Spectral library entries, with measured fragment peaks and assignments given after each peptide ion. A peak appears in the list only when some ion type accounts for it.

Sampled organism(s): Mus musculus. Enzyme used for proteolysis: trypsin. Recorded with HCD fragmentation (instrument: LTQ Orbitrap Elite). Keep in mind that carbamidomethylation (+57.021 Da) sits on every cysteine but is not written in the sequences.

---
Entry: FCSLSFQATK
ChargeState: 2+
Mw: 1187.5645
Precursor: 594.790
mz_values: [1041.500,881.471,863.459,794.438,681.356,521.256,512.251,447.256,432.236,430.232,429.249,395.138,377.128,363.167,347.172,319.197,308.107,288.156,280.112,276.134,248.161,248.070,220.075,201.123,173.129,173.092,155.082,147.113,133.043,130.086,129.102,120.081]
intensity_values: [17.5,100.0,9.1,25.4,42.9,6.7,3.8,9.5,9.6,5.8,5.0,10.0,10.3,6.0,3.4,14.9,32.1,3.8,13.4,6.9,11.4,4.1,4.0,4.8,4.7,6.9,3.1,10.9,6.7,4.9,23.4,88.8]
label: ["y9","y8","y8-H2O","y7","y6","y9++","y9-H2O++","y4","y8-H2O++","y4-NH3","y4-H2O","b3","b3-H2O","int. SFQ","int. FQA","y3","b2","int. SLS","a2","int. FQ","y2","int. CS","int. CS-CO","int. SL","int. SL-CO","int. AT","int. AT-H2O","y1","C(cam) immonium","y1-NH3","y1-H2O","F immonium"]
Confidence: 0.99

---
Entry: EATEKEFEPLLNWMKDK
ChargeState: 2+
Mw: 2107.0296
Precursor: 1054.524
mz_values: [1677.865,1549.767,1532.750,1531.755,1420.722,1401.676,1287.647,1273.659,1256.649,1255.646,1144.616,1127.584,1046.016,1045.520,981.475,964.425,946.422,934.478,839.938,839.436,835.382,821.397,817.369,804.378,755.389,707.354,688.315,670.305,624.347,559.272,541.262,534.256,521.275,438.271,432.173,431.178,413.167,390.235,372.225,359.193,302.135,301.130,284.124,262.140,260.143,258.145,240.134,231.097,213.087,201.087,183.076,173.092,159.091,129.102]
intensity_values: [9.5,36.9,9.6,8.6,39.6,10.8,8.5,23.0,9.6,8.5,100.0,14.0,52.6,33.9,14.7,30.5,12.7,21.2,16.7,12.5,19.0,38.1,9.0,8.1,8.3,29.3,36.0,45.9,10.2,10.2,8.1,15.3,28.6,11.6,10.1,16.6,20.6,38.3,12.4,8.9,19.8,10.6,28.4,31.2,11.8,12.7,40.2,14.2,10.7,17.7,12.1,11.4,24.1,97.0]
label: ["y13","y12","y12-NH3","y12-H2O","y11","b12","b11","y10","y10-H2O isotope","y10-H2O","y9","y9-NH3","p-NH3++","p-H2O++","b16++","b8","b8-H2O","y7","y13++ isotope","y13++","b7","y6","b7-H2O","y6-NH3","int. PLLNWM","y5","b6","b6-H2O","int. PLLNW","b5","b5-H2O","int. EKEF","y4","int. PLLN","int. NWM","b4","b4-H2O","y3","y3-H2O","int. TEK","b3","int. NW","b3-H2O","y2","int. MK","int. EK","int. EK-H2O","int. TE","int. TE-H2O","b2","b2-H2O","a2","W immonium","y1-H2O"]
Confidence: 0.99